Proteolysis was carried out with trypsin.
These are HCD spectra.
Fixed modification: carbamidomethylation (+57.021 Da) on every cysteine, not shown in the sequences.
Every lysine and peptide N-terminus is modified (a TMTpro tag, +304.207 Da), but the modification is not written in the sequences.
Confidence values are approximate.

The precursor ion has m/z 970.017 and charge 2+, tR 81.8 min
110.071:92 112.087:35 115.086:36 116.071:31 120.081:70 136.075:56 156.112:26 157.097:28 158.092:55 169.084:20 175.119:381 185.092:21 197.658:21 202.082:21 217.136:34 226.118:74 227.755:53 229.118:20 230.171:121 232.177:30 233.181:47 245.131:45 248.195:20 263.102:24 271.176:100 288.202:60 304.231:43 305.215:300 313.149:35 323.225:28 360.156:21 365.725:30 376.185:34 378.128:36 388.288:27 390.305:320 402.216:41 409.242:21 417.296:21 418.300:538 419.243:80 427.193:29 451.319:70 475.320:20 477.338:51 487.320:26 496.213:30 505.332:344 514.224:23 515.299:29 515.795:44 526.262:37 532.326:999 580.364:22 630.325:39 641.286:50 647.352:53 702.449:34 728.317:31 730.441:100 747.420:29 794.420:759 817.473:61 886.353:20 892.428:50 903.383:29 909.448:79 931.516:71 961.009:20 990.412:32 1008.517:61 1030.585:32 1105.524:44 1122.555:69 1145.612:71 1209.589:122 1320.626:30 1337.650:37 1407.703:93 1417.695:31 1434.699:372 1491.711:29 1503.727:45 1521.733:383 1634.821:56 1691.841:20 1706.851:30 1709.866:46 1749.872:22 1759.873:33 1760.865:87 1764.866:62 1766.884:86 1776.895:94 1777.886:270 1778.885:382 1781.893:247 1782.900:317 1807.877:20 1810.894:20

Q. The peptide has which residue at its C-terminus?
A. R = arginine.

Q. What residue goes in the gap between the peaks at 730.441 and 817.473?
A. A residue mass of 87.032, that of serine (S), matches the observed gap of 87.032.

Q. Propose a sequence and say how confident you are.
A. ISPQSNVDFDLMLR (0.99)

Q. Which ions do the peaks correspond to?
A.
112.087	imm(R-NH3)
120.081	imm(F)
157.097	int. SP-CO
158.092	y1-NH3+
175.119	y1+
185.092	int. SP
202.082	int. SN
217.136	int. LM-CO
226.118	int. PQ
229.118	int. DL
245.131	int. LM
263.102	int. DF
271.176	y2-NH3+
288.202	y2+
305.215	cleaved tag
313.149	int. SPQ
360.156	int. DLM
376.185	int. FDL
378.128	int. DFD
390.305	a1+
402.216	y3-NH3+
418.300	b1+
419.243	y3+
427.193	int. PQSN
477.338	a2+
487.320	b2-H2O+
505.332	b2+
515.299	y4-NH3+
526.262	int. PQSNV
532.326	y4+
630.325	y5-NH3+
641.286	int. PQSNVD
647.352	y5+
702.449	a4+
730.441	b4+
794.420	y6+
817.473	b5+
892.428	y7-NH3+
909.448	y7+
931.516	b6+
961.009	prec-H2O++
1008.517	y8+
1030.585	b7+
1105.524	y9-NH3+
1122.555	y9+
1145.612	b8+
1209.589	y10+
1320.626	y11-NH3+
1337.650	y11+
1407.703	b10+
1434.699	y12+
1503.727	y13-H2O+
1521.733	y13+

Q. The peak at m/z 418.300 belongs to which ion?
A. Ion b1+ is the peak at m/z 418.300: the first residue (I), charge 1+.